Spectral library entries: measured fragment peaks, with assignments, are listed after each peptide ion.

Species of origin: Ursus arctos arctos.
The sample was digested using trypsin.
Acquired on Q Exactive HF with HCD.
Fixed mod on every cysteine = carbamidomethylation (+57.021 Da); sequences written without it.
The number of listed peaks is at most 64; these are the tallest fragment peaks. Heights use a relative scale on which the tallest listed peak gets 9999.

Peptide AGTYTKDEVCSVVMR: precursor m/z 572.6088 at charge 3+
- 129.066 (920) <b2>
- 129.103 (3330)
- 133.043 (2435) <imm(C(cam))>
- 136.076 (2312) <imm(Y)>
- 147.113 (435)
- 158.093 (689) <y1-NH3>
- 159.092 (421)
- 159.113 (658) <internal SV-CO>
- 173.129 (470)
- 175.119 (3110) <y1>
- 184.108 (770)
- 187.108 (500) <internal SV>
- 187.144 (2071)
- 209.375 (1080)
- 215.140 (1171)
- 230.114 (794) <b3>
- 230.150 (863) <internal TK>
- 237.124 (1798) <internal TY-CO>
- 245.077 (726) <internal DE>
- 265.119 (566) <internal TY>
- 289.133 (1181) <y2-NH3>
- 306.159 (1665) <y2>
- 329.127 (418)
- 347.178 (984)
- 375.172 (471)
- 376.181 (643) <y6++>
- 388.200 (695) <y3-NH3>
- 396.200 (590)
- 405.229 (5146) <y3>
- 410.696 (502)
- 424.704 (747)
- 460.232 (674)
- 476.216 (559) <b5-H2O>
- 504.297 (3706) <y4>
- 520.783 (507)
- 545.293 (425)
- 548.321 (596)
- 591.330 (9999) <y5>
- 611.799 (1293) <y10++>
- 613.817 (602)
- 642.339 (1005)
- 662.325 (1199) <y11++>
- 693.853 (590)
- 694.345 (571)
- 695.349 (1333)
- 719.333 (519) <b7-H2O>
- 720.323 (558) <b7-NH3>
- 733.344 (433) <y6-H2O>
- 734.342 (807)
- 737.344 (679) <b7>
- 743.856 (633) <y12++>
- 750.388 (483)
- 750.911 (563)
- 751.362 (9862) <y6>
- 751.889 (1583)
- 848.383 (1667) <b8-H2O>
- 850.430 (1612) <y7>
- 866.391 (2595) <b8>
- 947.454 (796) <b9-H2O>
- 961.455 (500) <y8-H2O>
- 965.464 (813) <b9>
- 979.473 (1385) <y8>
- 1094.499 (3598) <y9>
- 1222.607 (696)
Confidence: 0.99

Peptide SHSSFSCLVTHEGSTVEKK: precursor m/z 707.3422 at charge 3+
- 147.113 (1194) <y1>
- 152.082 (668)
- 166.061 (619)
- 167.093 (699)
- 179.093 (723)
- 195.088 (879)
- 197.104 (1402) <a2>
- 207.088 (451) <b2-H2O>
- 208.072 (1926)
- 225.099 (9999) <b2>
- 239.114 (332) <internal TH>
- 240.135 (1252)
- 257.198 (287) <y2-H2O>
- 264.109 (503)
- 275.209 (2106) <y2>
- 294.120 (742) <b3-H2O>
- 302.206 (414)
- 304.130 (315)
- 312.130 (1317) <b3>
- 381.151 (440) <b4-H2O>
- 386.240 (513) <y3-H2O>
- 404.251 (651) <y3>
- 507.764 (621) <y9++>
- 528.223 (370) <b5-H2O>
- 546.233 (336) <b5>
- 558.288 (568) <y10++>
- 615.252 (283) <b6-H2O>
- 678.328 (391) <y18+++>
- 701.337 (998) <prec-H2O+++>
- 712.329 (308)
- 740.318 (557)
- 748.423 (1819) <y7>
- 775.269 (424)
- 787.899 (761) <y14++>
- 791.341 (538)
- 793.291 (746) <b7>
- 800.352 (574) <b15-H2O++>
- 841.368 (641)
- 859.462 (438) <y8-H2O>
- 861.437 (547) <y15++>
- 877.463 (1518) <y8>
- 878.451 (406)
- 888.367 (328) <b8-H2O>
- 904.947 (1059) <y16++>
- 906.377 (1041) <b8>
- 914.401 (442) <b17-H2O++>
- 939.462 (668) <y17-H2O++>
- 940.446 (388)
- 948.465 (3598) <y17++>
- 949.450 (624)
- 969.461 (458)
- 987.450 (575) <b18++>
- 1005.444 (701) <b9>
- 1014.526 (1777) <y9>
- 1088.479 (435) <b10-H2O>
- 1106.500 (362) <b10>
- 1115.572 (2822) <y10>
- 1148.506 (473)
- 1214.638 (1256) <y11>
- 1327.720 (445) <y12>
- 1474.669 (404)
- 1492.685 (332)
- 1534.678 (312)
- 1621.719 (570)
Confidence: 0.99

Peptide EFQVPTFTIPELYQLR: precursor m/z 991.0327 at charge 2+
- 136.076 (171) <imm(Y)>
- 164.193 (309)
- 164.210 (155)
- 164.304 (276)
- 171.113 (221) <internal PT-CO>
- 175.119 (449) <y1>
- 181.097 (210) <internal PT-H2O>
- 183.114 (283)
- 183.149 (152)
- 199.108 (320) <internal PT>
- 200.104 (263)
- 200.140 (473) <internal QV-CO>
- 228.134 (343) <internal QV>
- 231.113 (1171)
- 249.124 (698) <a2>
- 259.108 (1549) <b2-H2O>
- 270.110 (176)
- 276.134 (822) <internal FQ>
- 277.116 (438) <b2>
- 288.203 (143) <y2>
- 294.146 (214)
- 313.188 (231)
- 328.166 (268) <internal PTF-H2O>
- 346.179 (177) <internal PTF>
- 359.172 (269)
- 377.179 (205) <a3>
- 387.167 (3247) <b3-H2O>
- 403.198 (255)
- 405.177 (3259) <b3>
- 416.264 (161) <y3>
- 429.214 (850)
- 447.224 (515) <internal PTFT>
- 454.241 (229)
- 476.252 (180) <a4>
- 486.236 (276) <b4-H2O>
- 496.265 (164)
- 504.245 (458) <b4>
- 524.288 (157)
- 542.299 (388)
- 560.312 (184) <internal PTFTI>
- 579.326 (219) <y4>
- 583.296 (188)
- 593.276 (150)
- 687.419 (170)
- 692.410 (558) <y5>
- 744.392 (152) <internal PELYQL>
- 810.421 (260)
- 835.404 (181)
- 901.482 (288) <y7-NH3>
- 902.918 (174)
- 907.477 (1488)
- 918.507 (4248) <y7>
- 1031.593 (754) <y8>
- 1054.545 (575)
- 1069.518 (190)
- 1132.638 (1164) <y9>
- 1216.572 (159)
- 1279.707 (575) <y10>
- 1380.754 (506) <y11>
- 1433.786 (321)
- 1459.800 (426) <y12-H2O>
- 1460.798 (483) <y12-H2O isotope>
- 1477.810 (9999) <y12>
- 1576.884 (440) <y13>
Confidence: 0.90

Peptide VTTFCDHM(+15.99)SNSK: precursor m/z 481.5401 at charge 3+
- 101.072 (1263)
- 102.056 (1273)
- 110.072 (1694) <imm(H)>
- 119.082 (952)
- 120.081 (4157) <imm(F)>
- 128.108 (2411)
- 129.066 (693)
- 129.103 (9999) <y1-H2O>
- 130.087 (2132) <y1-NH3>
- 133.043 (823) <imm(C(cam))>
- 147.113 (2383) <y1>
- 157.097 (653)
- 171.077 (1321)
- 173.129 (3574) <a2>
- 175.121 (1911)
- 197.129 (651)
- 201.124 (1291) <b2>
- 209.723 (1532)
- 221.129 (3752)
- 234.145 (947) <y2>
- 244.165 (1012)
- 293.185 (1535)
- 302.197 (648)
- 312.176 (803)
- 349.200 (2193)
- 362.703 (1172)
- 383.216 (2246)
- 389.241 (1250)
- 414.235 (3679)
- 435.219 (831) <y4>
- 453.261 (934)
- 465.691 (737) <y8-CH4SO++>
- 488.309 (701)
- 496.301 (1550)
- 497.691 (1224) <y8++>
- 518.259 (982) <y5-CH4SO>
- 529.240 (918)
- 539.222 (1608) <y9-CH4SO++>
- 571.219 (1256) <y9++>
- 582.259 (726) <y5>
- 584.341 (1090)
- 585.361 (3283)
- 589.748 (1311) <y10-CH4SO++>
- 600.276 (908)
- 606.272 (1728)
- 606.769 (2315)
- 612.335 (815)
- 617.289 (1174)
- 621.747 (1216) <y10++>
- 622.259 (980)
- 625.343 (988)
- 655.314 (1039) <y6-CH4SO>
- 657.300 (1251)
- 672.276 (795) <y11++>
- 697.389 (1836)
- 712.376 (1885)
- 716.331 (985)
- 719.315 (954) <y6>
- 744.321 (748)
- 770.341 (652) <y7-CH4SO>
- 834.339 (934) <y7>
- 930.374 (1741) <y8-CH4SO>
- 994.374 (1683) <y8>
- 1077.448 (836) <y9-CH4SO>
Confidence: 0.99

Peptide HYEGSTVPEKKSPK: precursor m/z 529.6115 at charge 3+
- 110.072 (6342) <imm(H)>
- 112.051 (570)
- 113.071 (583)
- 114.055 (547)
- 115.087 (684)
- 127.729 (428)
- 129.103 (5497) <y1-H2O>
- 130.086 (626) <y1-NH3>
- 136.062 (828)
- 136.076 (496) <imm(Y)>
- 138.066 (498)
- 147.113 (1257) <y1>
- 152.056 (994)
- 156.077 (676)
- 159.077 (961)
- 175.119 (690)
- 190.333 (536)
- 199.109 (996) <internal PE-CO>
- 209.568 (3698)
- 227.103 (1617) <internal PE>
- 244.166 (1567) <y2>
- 262.173 (397)
- 273.135 (1719) <a2>
- 279.193 (466)
- 301.130 (3674) <b2>
- 302.218 (1603)
- 306.133 (547)
- 315.138 (691)
- 320.131 (717)
- 329.136 (576) <b6-H2O++>
- 331.197 (1398) <y3>
- 355.200 (1142) <internal PEK>
- 389.235 (447)
- 398.242 (2264) <y7-H2O++>
- 407.245 (4794) <y7++>
- 412.161 (1791) <b3-H2O>
- 430.173 (1150) <b3>
- 448.425 (424)
- 459.291 (635) <y4>
- 483.294 (1052) <internal PEKK>
- 487.198 (859) <b4>
- 490.948 (421)
- 552.321 (755)
- 556.215 (1950) <b5-H2O>
- 570.323 (3047) <y11-H2O++>
- 574.232 (1265) <b5>
- 587.385 (2243) <y5>
- 588.401 (546)
- 613.235 (474)
- 629.268 (585)
- 631.256 (567)
- 639.253 (2622)
- 640.246 (795)
- 657.263 (5776) <b6-H2O>
- 675.272 (3645) <b6>
- 716.430 (1119) <y6>
- 725.383 (567) <y13++>
- 746.342 (959) <a7>
- 774.342 (1787) <b7>
- 795.469 (1615) <y7-H2O>
- 813.486 (9999) <y7>
- 1612.682 (526)
Confidence: 0.99

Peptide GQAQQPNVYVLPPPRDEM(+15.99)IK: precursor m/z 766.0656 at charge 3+
- 169.061 (1474) <b2-NH3>
- 183.076 (442)
- 186.088 (3547) <b2>
- 200.103 (1257) <internal QA>
- 212.103 (2152) <internal PN>
- 239.114 (547) <b3-H2O>
- 240.098 (775) <b3-NH3>
- 257.125 (2112) <b3>
- 263.140 (445) <internal VY>
- 274.152 (557)
- 283.176 (339)
- 297.119 (713)
- 311.135 (495)
- 311.171 (2885) <internal PNV>
- 314.146 (399)
- 323.135 (747)
- 328.162 (685) <internal QAQ>
- 350.147 (307)
- 368.157 (854) <b4-NH3>
- 377.183 (321) <internal NVY>
- 385.184 (825) <b4>
- 394.210 (555)
- 402.210 (467)
- 422.205 (701)
- 434.168 (380)
- 446.242 (556)
- 474.235 (1660) <internal PNVY>
- 495.232 (299) <b5-H2O>
- 496.216 (468) <b5-NH3>
- 513.242 (591) <b5>
- 517.784 (594) <y9-CH4SO++>
- 545.309 (514)
- 549.785 (1960) <y9++>
- 556.278 (479)
- 573.304 (1859) <internal PNVYV>
- 585.268 (842)
- 606.328 (606) <y10++>
- 658.395 (492)
- 669.360 (428)
- 684.337 (434)
- 686.389 (1326) <internal PNVYVL>
- 725.856 (397)
- 737.392 (612) <y12++>
- 860.476 (787) <y15-CH4SO++>
- 892.475 (2009) <y15++>
- 904.456 (329) <y7>
- 915.507 (389)
- 916.002 (481)
- 937.508 (517) <y8-CH4SO>
- 947.504 (666) <y16-H2O++>
- 947.998 (916) <y16-NH3++>
- 952.461 (321)
- 970.469 (357)
- 1001.511 (1112) <y8>
- 1034.565 (4323) <y9-CH4SO>
- 1080.550 (463) <y9-H2O>
- 1098.563 (9999) <y9>
- 1147.647 (1182) <y10-CH4SO>
- 1211.647 (2224) <y10>
- 1223.543 (297)
- 1246.712 (651) <y11-CH4SO>
- 1310.716 (1076) <y11>
- 1409.782 (673) <y12-CH4SO>
- 1473.782 (936) <y12>
Confidence: 0.99